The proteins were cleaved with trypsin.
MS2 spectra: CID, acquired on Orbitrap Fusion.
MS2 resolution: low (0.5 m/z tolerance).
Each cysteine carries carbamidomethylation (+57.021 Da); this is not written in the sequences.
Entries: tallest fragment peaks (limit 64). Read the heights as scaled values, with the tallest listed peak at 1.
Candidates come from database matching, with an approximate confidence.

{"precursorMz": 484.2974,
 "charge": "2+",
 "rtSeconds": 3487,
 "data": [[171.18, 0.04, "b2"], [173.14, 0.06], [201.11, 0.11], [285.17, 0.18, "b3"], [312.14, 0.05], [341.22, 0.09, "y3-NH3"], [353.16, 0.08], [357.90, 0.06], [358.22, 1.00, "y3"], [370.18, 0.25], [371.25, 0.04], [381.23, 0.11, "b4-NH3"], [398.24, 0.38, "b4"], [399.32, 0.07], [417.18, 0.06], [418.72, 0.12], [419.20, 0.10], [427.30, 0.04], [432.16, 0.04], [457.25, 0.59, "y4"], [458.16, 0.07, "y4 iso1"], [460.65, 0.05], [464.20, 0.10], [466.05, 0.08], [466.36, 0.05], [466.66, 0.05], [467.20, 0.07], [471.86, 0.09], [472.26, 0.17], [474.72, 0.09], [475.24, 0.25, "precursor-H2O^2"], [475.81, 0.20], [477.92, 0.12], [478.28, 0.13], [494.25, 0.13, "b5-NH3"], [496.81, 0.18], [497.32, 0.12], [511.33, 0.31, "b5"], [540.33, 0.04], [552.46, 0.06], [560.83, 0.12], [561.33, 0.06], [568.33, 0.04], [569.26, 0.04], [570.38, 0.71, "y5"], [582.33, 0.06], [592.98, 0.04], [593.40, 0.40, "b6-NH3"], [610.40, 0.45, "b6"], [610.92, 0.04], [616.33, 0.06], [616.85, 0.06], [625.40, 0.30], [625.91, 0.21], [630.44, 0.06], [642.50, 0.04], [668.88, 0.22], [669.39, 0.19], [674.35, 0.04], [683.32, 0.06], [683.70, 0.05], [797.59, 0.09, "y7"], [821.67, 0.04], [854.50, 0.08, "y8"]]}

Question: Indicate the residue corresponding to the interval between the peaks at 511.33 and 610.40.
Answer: Taking the difference yields 99.07, in agreement with valine (V), residue mass 99.07.

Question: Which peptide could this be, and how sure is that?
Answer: IGNLLVPNK (prob. 99%)